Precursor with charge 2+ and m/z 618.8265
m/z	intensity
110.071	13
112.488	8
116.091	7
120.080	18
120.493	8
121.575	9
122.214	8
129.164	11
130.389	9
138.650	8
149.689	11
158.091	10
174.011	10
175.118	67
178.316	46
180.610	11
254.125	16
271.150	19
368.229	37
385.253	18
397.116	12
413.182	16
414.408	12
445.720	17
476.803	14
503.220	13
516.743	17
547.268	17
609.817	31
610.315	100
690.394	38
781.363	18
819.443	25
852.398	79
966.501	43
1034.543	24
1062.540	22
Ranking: {"NRFESFAPIR": 0.99}
Formula: C56H85N17O15 | Precursor mass error: -2.1 ppm | Matched intensity: 69% | Cleavages seen: 6 of 9 | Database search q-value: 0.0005
Peak labels:
110.071	13	unknown
112.488	8	unknown
116.091	7	unknown
120.080	18	immonium F
120.493	8	unknown
121.575	9	unknown
122.214	8	unknown
129.164	11	unknown
130.389	9	unknown
138.650	8	unknown
149.689	11	unknown
158.091	10	y1-NH3
174.011	10	unknown
175.118	67	y1
178.316	46	unknown
180.610	11	unknown
254.125	16	b2-NH3
271.150	19	b2
368.229	37	y3-NH3
385.253	18	y3
397.116	12	unknown
413.182	16	unknown
414.408	12	unknown
445.720	17	unknown
476.803	14	unknown
503.220	13	unknown
516.743	17	unknown
547.268	17	b4
609.817	31	parent-H2O(2+)
610.315	100	parent-NH3(2+)
690.394	38	y6
781.363	18	b6
819.443	25	y7
852.398	79	b7
966.501	43	y8
1034.543	24	a9
1062.540	22	b9

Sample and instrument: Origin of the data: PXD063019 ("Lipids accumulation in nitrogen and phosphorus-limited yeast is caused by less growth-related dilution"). The study covers Yarrowia lipolytica and Rhodotorula toruloides. Conditions of this sample: strain: IFO0880; material: cells; method: label-free data-dependent acquisition, Orbitrap Fusion Lumos. Digest: trypsin. Tandem mass spectra were obtained by HCD.